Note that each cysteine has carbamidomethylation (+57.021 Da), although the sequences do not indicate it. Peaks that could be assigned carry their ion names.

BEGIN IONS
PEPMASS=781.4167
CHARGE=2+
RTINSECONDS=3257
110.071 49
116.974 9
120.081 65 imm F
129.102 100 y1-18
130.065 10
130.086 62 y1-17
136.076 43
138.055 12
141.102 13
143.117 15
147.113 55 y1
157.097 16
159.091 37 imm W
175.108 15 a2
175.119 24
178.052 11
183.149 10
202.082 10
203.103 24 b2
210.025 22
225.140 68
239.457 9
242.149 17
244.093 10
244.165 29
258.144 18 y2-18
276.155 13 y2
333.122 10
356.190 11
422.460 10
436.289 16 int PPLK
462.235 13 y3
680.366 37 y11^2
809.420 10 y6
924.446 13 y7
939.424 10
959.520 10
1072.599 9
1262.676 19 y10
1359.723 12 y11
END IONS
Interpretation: TTPPLKDFSLWEK
Confidence: 99%
PTMs: none; Chemical formula: C74H112N16O21; Calculated monoisotopic mass: 1560.8188 Da; Precursor error: +0.0 ppm; Bonds covered: 7 of 12; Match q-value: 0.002; Source protein: Apolipoprotein B-100 (APOB, P04114); Location: 3143-3155; Species: Homo sapiens; Cleavage: one end was not made by the enzyme; Residues the ladder does not order: P4-K6, F8-L10

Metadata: organism=Homo sapiens. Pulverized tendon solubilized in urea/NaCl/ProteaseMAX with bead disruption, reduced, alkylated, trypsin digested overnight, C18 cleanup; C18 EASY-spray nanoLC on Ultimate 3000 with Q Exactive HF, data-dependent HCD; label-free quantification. Recorded for this sample: material: Achilles tendon biopsy; clinical group: acute Achilles tendon rupture; method: C18 nanoLC, Q Exactive HF, data-dependent HCD. Digestion was done with trypsin. Fragmentation | HCD.